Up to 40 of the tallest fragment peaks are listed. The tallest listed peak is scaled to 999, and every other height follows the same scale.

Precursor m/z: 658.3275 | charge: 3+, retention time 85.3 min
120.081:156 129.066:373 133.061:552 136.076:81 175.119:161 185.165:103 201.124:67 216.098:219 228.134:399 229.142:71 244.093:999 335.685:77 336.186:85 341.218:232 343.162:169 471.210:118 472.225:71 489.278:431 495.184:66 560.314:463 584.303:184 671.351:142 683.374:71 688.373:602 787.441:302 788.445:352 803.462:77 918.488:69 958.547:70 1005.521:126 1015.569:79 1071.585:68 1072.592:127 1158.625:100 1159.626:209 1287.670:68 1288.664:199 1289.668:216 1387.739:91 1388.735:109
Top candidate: ICDYLFNVSDSSALNLAK
P(correct): 0.60
Measured neutral mass: 1971.961 Da
Assignments:
m/z 120.081: immonium F
m/z 136.076: immonium Y
m/z 201.124: y(2)-17
m/z 495.184: b(4)
m/z 803.462: y(8)
m/z 918.488: y(9)
m/z 1005.521: y(10)

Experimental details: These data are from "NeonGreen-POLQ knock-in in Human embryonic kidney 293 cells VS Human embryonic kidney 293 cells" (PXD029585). The sample derives from Homo sapiens. Sample details: strain: HEK-293T; material: nuclear extract; extract: mNeonGreen-Trap immunoprecipitation. Cleaved with trypsin. Instrument used: Orbitrap Exploris 480. Fragmentation used: HCD.